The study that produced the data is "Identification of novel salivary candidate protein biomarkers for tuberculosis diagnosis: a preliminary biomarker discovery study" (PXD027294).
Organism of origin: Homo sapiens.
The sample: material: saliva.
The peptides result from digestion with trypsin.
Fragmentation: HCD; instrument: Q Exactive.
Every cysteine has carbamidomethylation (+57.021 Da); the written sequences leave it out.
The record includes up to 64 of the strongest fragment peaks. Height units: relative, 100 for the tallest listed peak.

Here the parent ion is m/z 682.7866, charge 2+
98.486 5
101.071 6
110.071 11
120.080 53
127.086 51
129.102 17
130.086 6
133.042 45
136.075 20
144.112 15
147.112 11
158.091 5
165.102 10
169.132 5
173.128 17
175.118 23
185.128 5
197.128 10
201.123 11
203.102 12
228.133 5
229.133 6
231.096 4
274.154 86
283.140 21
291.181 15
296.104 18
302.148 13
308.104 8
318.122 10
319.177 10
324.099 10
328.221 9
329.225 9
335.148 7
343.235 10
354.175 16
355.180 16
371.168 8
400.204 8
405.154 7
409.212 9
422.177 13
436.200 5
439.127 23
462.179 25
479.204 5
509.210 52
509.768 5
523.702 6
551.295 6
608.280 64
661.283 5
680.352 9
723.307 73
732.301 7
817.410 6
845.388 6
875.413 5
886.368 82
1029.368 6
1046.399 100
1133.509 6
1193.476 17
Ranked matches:
* K[+43.0058]FCYDVSSCR [55%]
* [+43.0058]-KFCYDVSSCR [35%]
The site of the modification is ambiguous.
From protein: Protein LEG1 homolog (LEG1, Q6P5S2); Residues: 167-176; Protein's organism: Homo sapiens; Measured neutral mass: 1363.559 Da
Fragment annotation (best match): 175.118 y1, 335.148 y2, 422.177 y3, 509.210 y4, 608.280 y5, 723.307 y6, 886.368 y7, 1046.399 y8, 523.702 y8(2+), 1193.476 y9, 319.177 b2, 479.204 b3, 158.091 y1-17, 318.122 y2-17, 405.154 y3-17, 1029.368 y8-17, 302.148 b2-17, 462.179 b3-17, 144.112 a1, 291.181 a2, 296.104 internal CY-28, 308.104 internal FC, 324.099 internal CY, 439.127 internal CYD, 120.080 imm(F), 133.042 imm(C(cam)), 136.075 imm(Y)